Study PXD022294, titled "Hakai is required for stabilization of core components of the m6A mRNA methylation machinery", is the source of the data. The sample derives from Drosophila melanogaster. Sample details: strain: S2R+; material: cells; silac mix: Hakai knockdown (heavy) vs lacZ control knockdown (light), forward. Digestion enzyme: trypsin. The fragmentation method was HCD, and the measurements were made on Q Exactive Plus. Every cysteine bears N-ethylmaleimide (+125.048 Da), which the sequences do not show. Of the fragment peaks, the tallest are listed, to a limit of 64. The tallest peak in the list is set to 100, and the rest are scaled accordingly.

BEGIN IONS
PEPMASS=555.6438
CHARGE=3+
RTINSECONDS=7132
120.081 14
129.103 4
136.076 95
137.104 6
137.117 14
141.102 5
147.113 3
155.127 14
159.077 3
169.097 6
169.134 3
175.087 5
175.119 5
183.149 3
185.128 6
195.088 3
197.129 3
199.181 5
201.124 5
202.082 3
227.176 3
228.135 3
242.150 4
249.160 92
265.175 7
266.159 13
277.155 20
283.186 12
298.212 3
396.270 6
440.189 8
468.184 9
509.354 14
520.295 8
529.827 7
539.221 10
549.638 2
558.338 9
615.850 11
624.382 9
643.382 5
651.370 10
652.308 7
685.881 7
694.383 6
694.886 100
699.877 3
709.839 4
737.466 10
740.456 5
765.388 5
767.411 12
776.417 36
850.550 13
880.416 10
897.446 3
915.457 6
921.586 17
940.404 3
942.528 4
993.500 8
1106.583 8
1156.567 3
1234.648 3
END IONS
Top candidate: LYSADGHALIDLLQK(+8.01)
Match probability: 0.99
Theoretical neutral mass: 1663.9025 Da; Bonds covered: 14 of 14; Protein's organism: Drosophila melanogaster; Precursor neutral mass: 1663.910 Da
Interpreted peaks: y1 at 155.127, y2 at 283.186, y3 at 396.270, y4 at 509.354, y5 at 624.382, y6 at 737.466, y7 at 850.550, y8 at 921.586, y9++ at 529.827, y10++ at 558.338, y11++ at 615.850, y12++ at 651.370, y13++ at 694.886, y14++ at 776.417, b2 at 277.155, b11 at 1156.567, y1-H2O at 137.117, y2-H2O at 265.175, y2-NH3 at 266.159, y13-H2O++ at 685.881, y14-H2O++ at 767.411, a2 at 249.160, p-H2O+++ at 549.638, int SA at 159.077, int AL at 185.128, int GH at 195.088, int LI-CO at 199.181, int LI at 227.176, int LQ at 242.150, int ALI at 298.212, imm. Y at 136.076